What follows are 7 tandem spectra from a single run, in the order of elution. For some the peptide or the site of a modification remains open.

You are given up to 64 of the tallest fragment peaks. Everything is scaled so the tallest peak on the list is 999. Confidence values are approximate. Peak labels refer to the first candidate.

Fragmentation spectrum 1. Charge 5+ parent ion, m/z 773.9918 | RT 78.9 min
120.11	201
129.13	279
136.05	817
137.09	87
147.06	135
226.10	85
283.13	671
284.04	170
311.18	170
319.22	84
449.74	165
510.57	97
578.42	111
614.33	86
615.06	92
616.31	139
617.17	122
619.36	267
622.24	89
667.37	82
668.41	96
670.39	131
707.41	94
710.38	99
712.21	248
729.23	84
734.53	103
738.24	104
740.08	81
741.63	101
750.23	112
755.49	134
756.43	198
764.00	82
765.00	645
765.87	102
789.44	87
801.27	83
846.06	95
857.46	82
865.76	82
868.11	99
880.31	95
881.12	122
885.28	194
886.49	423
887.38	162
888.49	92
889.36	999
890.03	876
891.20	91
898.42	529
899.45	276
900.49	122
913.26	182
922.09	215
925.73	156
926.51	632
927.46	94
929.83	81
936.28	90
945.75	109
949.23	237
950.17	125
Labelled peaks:
136.05: Imm-Y
283.13: a(2)
898.42: y(9)
899.45: y(9) iso1
120.11: Imm-F
913.26: y(17)²⁺
311.18: b(2)
449.74: y(9)²⁺
616.31: y(6)
147.06: y(1)
670.39: y(13)²⁺
578.42: y(11)²⁺
319.22: y(3)
Call: YFSNRPGPTPGC[Carbamidomethyl]QLPRPNC[Carbamidomethyl]PVEALKEPANPTVATK picked at isotope +2
Estimated probability: 90%
Runners-up: YFSNRPGPTPGC[Carbamidomethyl]QLPRPN[Deamidated]C[Carbamidomethyl]PVEALKEPANPTVATK picked at isotope +1 (5%)
The 1 Da shift has two readings: isotope or deamidation.
PTMs: carbamidomethylation on C12 and carbamidomethylation on C19 | Calculated monoisotopic mass: 3862.9247 Da | Explained intensity: 28%

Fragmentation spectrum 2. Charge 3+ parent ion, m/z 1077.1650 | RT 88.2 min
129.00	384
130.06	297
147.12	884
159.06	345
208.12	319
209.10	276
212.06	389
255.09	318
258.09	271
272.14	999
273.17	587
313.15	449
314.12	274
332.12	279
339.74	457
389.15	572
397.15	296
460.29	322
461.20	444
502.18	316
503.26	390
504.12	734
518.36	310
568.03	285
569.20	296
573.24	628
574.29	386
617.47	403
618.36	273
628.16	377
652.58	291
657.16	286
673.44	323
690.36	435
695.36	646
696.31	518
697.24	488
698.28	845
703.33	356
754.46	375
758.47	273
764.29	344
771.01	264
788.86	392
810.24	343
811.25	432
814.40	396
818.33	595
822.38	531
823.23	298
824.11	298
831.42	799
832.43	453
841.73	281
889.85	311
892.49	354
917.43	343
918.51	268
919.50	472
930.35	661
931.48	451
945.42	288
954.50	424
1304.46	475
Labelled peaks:
147.12: y(1)
504.12: y(4)
818.33: y(7)
389.15: y(3)
822.38: y(15)²⁺
1304.46: y(12)
919.50: y(8)
690.36: y(5)
159.06: Imm-W
569.20: b(6)-NH3
841.73: b(16)²⁺ or y(16)-H2O²⁺
258.09: y(2)-NH3
Call: QPTGSDELKIGEWSGPNQPNSSTGAWDNQK picked at isotope +1
Estimated probability: 90%
Runners-up: none
PTMs: none | Calculated monoisotopic mass: 3227.4756 Da | Explained intensity: 22%

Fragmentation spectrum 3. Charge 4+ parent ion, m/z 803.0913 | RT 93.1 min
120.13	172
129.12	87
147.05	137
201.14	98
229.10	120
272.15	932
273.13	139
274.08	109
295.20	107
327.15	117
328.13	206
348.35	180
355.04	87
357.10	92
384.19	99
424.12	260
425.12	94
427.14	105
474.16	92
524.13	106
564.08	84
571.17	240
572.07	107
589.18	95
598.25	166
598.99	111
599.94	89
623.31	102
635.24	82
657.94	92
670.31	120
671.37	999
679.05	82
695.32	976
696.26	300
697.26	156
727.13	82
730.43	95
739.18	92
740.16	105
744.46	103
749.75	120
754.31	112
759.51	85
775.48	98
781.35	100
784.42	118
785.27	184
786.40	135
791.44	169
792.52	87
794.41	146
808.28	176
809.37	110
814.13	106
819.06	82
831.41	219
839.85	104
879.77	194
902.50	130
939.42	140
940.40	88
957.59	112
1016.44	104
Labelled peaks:
695.32: y(6)
272.15: y(2)
696.26: y(6) iso1
808.28: y(7)
598.25: y(5)
939.42: y(8)
809.37: y(7) iso1
839.85: b(15)²⁺
940.40: y(8) iso1
Call: FSDGQHC[Carbamidomethyl]SSVC[Carbamidomethyl]SNDPPC[Carbamidomethyl]FSVMIPPNDPR picked at isotope +2
Estimated probability: 90%
Runners-up: none
PTMs: carbamidomethylation on C7, carbamidomethylation on C11 and carbamidomethylation on C17 | Calculated monoisotopic mass: 3206.3314 Da | Explained intensity: 28%

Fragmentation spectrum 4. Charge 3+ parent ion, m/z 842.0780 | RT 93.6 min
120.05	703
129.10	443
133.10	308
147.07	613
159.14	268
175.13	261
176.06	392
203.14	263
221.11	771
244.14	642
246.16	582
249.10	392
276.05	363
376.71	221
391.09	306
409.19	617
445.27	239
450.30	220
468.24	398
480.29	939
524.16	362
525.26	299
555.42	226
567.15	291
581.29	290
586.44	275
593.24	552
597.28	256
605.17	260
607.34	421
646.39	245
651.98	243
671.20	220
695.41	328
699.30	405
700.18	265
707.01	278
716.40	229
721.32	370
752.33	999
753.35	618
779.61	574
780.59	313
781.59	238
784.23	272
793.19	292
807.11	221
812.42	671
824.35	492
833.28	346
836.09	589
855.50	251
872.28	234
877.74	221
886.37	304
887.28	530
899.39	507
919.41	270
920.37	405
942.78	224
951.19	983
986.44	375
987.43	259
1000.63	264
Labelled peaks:
752.33: y(7)
951.19: y(17)²⁺
221.11: a(2)
120.05: Imm-F
244.14: y(2)
753.35: y(7) iso1
409.19: b(3)
147.07: y(1)
779.61: y(14)²⁺
899.39: y(8)
129.10: y(1)-H2O
468.24: y(4)
249.10: b(2)
986.44: y(9)
524.16: b(4)
695.41: y(6)
391.09: b(3)-H2O
886.37: b(15)²⁺ or y(16)²⁺
793.19: b(21)³⁺ or y(21)³⁺
1000.63: y(18)²⁺
605.17: b(5)-H2O
987.43: y(9) iso1
646.39: b(11)-H2O²⁺
376.71: y(7)²⁺ or b(6)²⁺
450.30: y(8)²⁺ or y(4)-H2O
Call: FTC[Carbamidomethyl]DVETLKQSIDSFGQVSHPK picked at isotope +1
Estimated probability: 99%
Runners-up: none
PTMs: carbamidomethylation on C3 | Calculated monoisotopic mass: 2522.2111 Da | Explained intensity: 46%

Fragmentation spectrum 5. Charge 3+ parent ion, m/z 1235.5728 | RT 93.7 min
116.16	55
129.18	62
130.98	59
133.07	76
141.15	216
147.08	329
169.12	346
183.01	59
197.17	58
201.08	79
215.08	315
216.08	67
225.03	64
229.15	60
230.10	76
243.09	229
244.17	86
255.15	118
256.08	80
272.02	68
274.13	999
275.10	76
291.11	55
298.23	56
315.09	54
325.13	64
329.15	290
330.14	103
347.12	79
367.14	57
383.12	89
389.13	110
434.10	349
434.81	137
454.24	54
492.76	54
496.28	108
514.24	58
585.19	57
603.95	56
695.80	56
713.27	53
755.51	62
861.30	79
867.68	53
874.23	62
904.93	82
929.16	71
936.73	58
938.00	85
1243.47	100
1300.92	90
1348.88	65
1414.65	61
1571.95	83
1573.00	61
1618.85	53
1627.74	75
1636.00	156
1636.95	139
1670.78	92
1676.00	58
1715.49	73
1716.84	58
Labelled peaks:
274.13: y(3)
434.10: y(4)
215.08: a(2)
243.09: b(2)
1636.00: b(31)²⁺
496.28: b(5)-H2O
1243.47: b(23)²⁺
1300.92: b(24)²⁺
225.03: b(2)-H2O
514.24: b(5)
585.19: b(6)
713.27: b(7)
Call: EILGTAQSVGC[Carbamidomethyl]NVDGRHPHDIIDDINSGAVEC[Carbamidomethyl]PAS picked at isotope +1
Estimated probability: 70%
Runners-up: EILGTAQSVGC[Carbamidomethyl]N[Deamidated]VDGRHPHDIIDDINSGAVEC[Carbamidomethyl]PAS (10%); EILGTAQSVGC[Carbamidomethyl]NVDGRHPHDIIDDIN[Deamidated]SGAVEC[Carbamidomethyl]PAS (5%)

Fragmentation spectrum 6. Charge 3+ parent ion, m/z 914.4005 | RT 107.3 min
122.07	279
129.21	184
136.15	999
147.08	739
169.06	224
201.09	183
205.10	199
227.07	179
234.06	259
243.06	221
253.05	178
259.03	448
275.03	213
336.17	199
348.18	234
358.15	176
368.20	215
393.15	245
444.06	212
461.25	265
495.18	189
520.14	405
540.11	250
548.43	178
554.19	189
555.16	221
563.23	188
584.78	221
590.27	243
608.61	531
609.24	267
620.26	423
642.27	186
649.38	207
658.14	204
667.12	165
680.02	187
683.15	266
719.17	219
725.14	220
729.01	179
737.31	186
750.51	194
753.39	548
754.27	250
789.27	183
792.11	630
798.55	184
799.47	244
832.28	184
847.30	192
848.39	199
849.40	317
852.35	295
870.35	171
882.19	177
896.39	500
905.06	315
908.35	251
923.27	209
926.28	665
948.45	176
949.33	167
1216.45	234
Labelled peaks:
136.15: Imm-Y
147.08: y(1)
792.11: y(14)²⁺
753.39: y(6)
849.40: y(15)²⁺
905.06: y(16)-H2O²⁺
852.35: y(7) or b(15)²⁺
461.25: y(4)
234.06: y(2)
908.35: parent-H2O³⁺
754.27: y(6) iso1
540.11: b(5)
393.15: b(4)
590.27: y(5)
348.18: y(3)
336.17: b(3)
Call: N[Deamidated]GYGFVEFEDSRDADDAVYELNSK
Estimated probability: 40%
Runners-up: none

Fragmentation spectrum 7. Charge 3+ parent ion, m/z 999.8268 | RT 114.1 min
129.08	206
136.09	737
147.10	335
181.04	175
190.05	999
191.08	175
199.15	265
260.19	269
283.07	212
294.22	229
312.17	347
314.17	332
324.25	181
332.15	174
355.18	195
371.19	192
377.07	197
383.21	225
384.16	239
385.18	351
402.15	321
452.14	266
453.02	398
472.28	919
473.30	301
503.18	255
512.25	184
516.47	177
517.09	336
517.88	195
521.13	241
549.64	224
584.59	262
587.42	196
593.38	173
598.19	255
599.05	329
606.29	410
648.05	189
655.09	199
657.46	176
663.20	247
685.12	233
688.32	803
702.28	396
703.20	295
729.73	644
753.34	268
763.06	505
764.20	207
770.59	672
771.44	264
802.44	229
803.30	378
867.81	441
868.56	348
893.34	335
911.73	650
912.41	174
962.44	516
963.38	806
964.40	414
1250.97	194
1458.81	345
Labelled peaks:
472.28: y(4)
688.32: y(6)
136.09: Imm-Y
770.59: b(14)²⁺
729.73: y(13)²⁺
962.44: y(8)
453.02: b(4)
385.18: y(3)
893.34: b(8)
473.30: y(4) iso1
663.20: b(6)
294.22: y(5)²⁺
802.44: y(7)
587.42: y(5)
657.46: b(12)²⁺
332.15: b(6)²⁺
Call: ADHQ[Deamidated]PLTEASYVNLPTIALC[Carbamidomethyl]NTDSPLR
Estimated probability: 85%
Runners-up: ADHQPLTEASYVNLPTIALC[Carbamidomethyl]N[Deamidated]TDSPLR (5%)
Localization is not certain.
PTMs: deamidation on Q4 and carbamidomethylation on C20 | Calculated monoisotopic mass: 2996.4550 Da | Explained intensity: 32%

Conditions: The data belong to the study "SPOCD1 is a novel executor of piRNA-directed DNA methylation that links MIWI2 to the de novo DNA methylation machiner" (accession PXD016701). This one is from Mus musculus. Sample details: material: foetal testis; time: embryonic day 16.5; genotype: Spocd1 HA-tagged (Spocd1HA/+); treatment: benzonase; extract: anti-HA immunoprecipitation. The proteins were cleaved with trypsin. Measured on Orbitrap Fusion Lumos (HCD). Fragment m/z values are accurate only to about 0.5.